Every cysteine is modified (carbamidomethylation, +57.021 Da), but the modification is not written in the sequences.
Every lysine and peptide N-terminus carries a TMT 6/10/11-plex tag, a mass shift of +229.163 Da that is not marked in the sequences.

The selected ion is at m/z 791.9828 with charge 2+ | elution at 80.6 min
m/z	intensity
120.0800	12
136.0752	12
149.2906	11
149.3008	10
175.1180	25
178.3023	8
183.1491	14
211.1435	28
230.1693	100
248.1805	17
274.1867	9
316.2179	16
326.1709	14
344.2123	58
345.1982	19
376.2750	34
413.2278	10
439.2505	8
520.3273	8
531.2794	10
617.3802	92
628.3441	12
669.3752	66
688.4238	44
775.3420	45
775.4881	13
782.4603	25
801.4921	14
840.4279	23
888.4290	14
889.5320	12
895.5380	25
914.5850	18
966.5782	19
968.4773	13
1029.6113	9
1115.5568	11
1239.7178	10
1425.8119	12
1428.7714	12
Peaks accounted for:
int PL-CO	183.1491
int PL	211.1435
whole tag	230.1693
a1+	316.2179
int PLD	326.1709
b1+	344.2123
y1+	376.2750
int PLDL	439.2505
y3+	520.3273
y4+	617.3802
b4+	669.3752
y5+	688.4238
b5+	782.4603
b6+	895.5380
y7+	914.5850
b7+	966.5782
y8+	1029.6113
Peptide call: NPLDLIAPGSK [0.99]
Modified residues: only the fixed ones
Elemental formula: C66[13C]8H125N15[15N]2O20
Theoretical neutral mass: 1581.9496 Da
Cleavages seen: 8 of 10
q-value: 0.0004
Source protein: Scm-like with four MBT domains protein 1 (Sfmbt1, Q9JMD1)
Residues: 157-167
Organism: Mus musculus
Order not shown by the fragments: P2-L3, G9-S10

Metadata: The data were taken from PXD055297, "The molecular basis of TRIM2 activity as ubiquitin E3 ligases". Species listed for the study: Homo sapiens and Mus musculus. Experimental condition: method: TMT isobaric labelling, high pH reversed-phase fractionation, nanoLC-MS/MS DDA; fraction: fraction 7. Digestion was done with trypsin. Fragment ions were generated by HCD.